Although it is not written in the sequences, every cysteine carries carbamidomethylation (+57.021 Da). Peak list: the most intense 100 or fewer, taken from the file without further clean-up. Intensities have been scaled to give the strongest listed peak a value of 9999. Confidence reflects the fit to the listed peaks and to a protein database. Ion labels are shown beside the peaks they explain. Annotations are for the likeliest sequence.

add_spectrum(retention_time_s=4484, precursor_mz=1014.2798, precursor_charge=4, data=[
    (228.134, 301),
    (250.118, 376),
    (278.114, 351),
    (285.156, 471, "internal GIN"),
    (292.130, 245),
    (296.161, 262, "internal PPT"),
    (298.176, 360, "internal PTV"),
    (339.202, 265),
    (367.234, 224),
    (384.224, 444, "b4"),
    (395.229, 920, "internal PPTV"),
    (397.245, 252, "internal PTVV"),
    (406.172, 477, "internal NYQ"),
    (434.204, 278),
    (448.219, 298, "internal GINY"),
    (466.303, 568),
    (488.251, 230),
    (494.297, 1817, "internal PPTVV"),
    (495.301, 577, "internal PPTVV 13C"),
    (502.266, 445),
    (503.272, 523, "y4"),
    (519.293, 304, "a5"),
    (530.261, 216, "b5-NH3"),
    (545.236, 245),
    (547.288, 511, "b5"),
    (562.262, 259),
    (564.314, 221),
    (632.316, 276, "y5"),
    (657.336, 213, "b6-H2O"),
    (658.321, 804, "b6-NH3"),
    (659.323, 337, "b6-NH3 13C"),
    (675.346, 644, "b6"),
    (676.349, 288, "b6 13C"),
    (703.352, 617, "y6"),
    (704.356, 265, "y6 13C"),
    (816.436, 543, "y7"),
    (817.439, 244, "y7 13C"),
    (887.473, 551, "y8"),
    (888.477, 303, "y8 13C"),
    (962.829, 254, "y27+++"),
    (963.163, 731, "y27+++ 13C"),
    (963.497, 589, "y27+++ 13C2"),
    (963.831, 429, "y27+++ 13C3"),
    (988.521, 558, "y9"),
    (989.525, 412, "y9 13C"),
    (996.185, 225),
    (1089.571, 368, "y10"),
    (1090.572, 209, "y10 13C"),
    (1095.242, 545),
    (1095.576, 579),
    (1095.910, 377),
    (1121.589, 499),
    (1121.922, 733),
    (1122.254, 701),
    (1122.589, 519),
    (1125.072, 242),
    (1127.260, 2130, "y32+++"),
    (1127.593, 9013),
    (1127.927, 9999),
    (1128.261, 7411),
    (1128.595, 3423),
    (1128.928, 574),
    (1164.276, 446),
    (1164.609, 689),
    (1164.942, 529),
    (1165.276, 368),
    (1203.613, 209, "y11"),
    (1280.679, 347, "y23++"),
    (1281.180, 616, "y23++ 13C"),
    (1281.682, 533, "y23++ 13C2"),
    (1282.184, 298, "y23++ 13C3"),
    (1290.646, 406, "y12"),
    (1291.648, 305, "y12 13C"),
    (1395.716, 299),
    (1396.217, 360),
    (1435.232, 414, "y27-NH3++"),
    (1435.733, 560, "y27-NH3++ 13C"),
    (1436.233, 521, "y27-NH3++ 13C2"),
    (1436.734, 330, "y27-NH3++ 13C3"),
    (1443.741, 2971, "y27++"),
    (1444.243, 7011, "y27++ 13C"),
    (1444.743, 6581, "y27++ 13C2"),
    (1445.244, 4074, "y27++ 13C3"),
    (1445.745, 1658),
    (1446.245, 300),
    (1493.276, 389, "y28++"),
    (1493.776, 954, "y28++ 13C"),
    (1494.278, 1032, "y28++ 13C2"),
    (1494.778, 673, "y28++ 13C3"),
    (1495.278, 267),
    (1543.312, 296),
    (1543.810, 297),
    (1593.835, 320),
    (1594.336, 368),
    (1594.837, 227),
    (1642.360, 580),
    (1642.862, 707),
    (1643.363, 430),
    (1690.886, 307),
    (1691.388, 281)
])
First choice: VGINYQPPTVVPGGDLAKVQRAVCMLSNTTAIAEAWAR [secure, 99%]
Modifications: only the fixed ones
Matched intensity: 49%
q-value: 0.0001
Measured neutral mass: 4053.090 Da
Order not fixed by the main ion series: V1-N4, P7-V10, P12-D15, L16-L26, A35-R38

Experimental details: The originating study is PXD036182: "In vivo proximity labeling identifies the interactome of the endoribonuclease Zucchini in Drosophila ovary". Organism of origin: Drosophila melanogaster. The proteins were cleaved with trypsin. Spectra from Orbitrap Eclipse, fragmentation method HCD.